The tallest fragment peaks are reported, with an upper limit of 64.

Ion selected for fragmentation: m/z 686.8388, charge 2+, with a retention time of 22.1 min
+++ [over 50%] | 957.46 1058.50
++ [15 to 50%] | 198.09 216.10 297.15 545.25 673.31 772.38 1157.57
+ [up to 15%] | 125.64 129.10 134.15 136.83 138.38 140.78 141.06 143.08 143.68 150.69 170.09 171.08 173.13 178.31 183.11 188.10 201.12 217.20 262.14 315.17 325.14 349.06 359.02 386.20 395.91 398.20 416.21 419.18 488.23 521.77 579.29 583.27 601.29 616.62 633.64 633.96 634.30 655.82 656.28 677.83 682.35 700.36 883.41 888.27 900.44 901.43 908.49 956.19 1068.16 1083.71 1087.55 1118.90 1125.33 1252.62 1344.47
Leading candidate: (+57.02)-GTVTGQVQGPEDK
Conf.: toss-up, 60%
Alternative assignments: something else (toss-up, 40%)
Annotated peaks:
y1-H2O: 129.10
TV-CO internal: 173.13
TV-H2O internal: 183.11
a2: 188.10
b2-H2O: 198.09
TV internal: 201.12
b2: 216.10
y2: 262.14
b3-H2O: 297.15
b3: 315.17
VTGQ internal: 386.20
b4-H2O: 398.20
b4: 416.21
y4: 488.23
y5: 545.25
y11^2: 579.29
b6-H2O: 583.27
b6: 601.29
y6-NH3: 656.28
y6: 673.31
prec-H2O^2: 677.83
b7-H2O: 682.35
b7: 700.36
y7: 772.38
y8-NH3: 883.41
y8: 900.44
y9: 957.46
y10: 1058.50
y11: 1157.57

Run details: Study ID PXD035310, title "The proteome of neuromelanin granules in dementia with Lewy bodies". The analysed material came from Homo sapiens. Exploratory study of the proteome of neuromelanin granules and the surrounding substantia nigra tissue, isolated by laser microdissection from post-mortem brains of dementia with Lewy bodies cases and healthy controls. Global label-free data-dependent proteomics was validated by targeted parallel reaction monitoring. Digestion: trypsin. These are HCD spectra acquired on Orbitrap Fusion Lumos.